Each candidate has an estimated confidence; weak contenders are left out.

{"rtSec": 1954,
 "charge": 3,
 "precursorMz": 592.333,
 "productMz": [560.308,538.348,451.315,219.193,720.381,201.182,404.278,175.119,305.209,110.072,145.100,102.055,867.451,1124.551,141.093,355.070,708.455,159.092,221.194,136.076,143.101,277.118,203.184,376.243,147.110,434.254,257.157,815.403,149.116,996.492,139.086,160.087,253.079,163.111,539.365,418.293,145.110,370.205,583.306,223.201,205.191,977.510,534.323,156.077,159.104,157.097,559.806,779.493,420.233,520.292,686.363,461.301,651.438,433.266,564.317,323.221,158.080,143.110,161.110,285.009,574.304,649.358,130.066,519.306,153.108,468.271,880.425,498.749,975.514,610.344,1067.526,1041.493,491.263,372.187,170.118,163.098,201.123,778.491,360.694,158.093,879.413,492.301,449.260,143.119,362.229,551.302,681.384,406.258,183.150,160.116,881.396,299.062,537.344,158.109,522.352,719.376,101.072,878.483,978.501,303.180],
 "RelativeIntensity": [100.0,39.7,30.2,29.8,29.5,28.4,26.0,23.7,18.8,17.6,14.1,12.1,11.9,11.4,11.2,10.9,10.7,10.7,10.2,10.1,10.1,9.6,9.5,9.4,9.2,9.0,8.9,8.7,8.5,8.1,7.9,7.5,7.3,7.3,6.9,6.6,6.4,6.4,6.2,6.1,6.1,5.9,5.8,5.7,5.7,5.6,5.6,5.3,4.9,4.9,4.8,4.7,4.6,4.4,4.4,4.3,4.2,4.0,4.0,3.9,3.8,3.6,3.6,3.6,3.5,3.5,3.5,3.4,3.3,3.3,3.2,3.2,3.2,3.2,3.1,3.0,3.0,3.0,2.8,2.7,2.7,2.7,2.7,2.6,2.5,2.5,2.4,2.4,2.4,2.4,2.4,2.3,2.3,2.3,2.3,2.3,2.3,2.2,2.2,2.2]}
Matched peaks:
ion	m/z
imm. E	102.055
b1	376.243
b2	433.266
y1	451.315
y7-H2O++	519.306
b3	534.323
y2	538.348
y3	651.438
y4	708.455
b5	720.381
y5	779.493
b6	867.451
b7	996.492
b8	1067.526
b9	1124.551
Proposed sequence: [iTRAQ8plex]-AGTGEFEAGISK[iTRAQ8plex] - 99%
Intensity explained: 23%; Cleavages seen: 10 of 11; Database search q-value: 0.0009; Specificity: one end was not made by the enzyme

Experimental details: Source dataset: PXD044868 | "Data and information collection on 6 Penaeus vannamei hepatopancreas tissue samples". Sample source (organism): Penaeus vannamei. Recorded for this sample: material: hepatopancreas; treatment: white spot syndrome virus infection; time: 12 h post infection. The enzyme used for digestion was trypsin. Acquisition instrument: Q Exactive HF.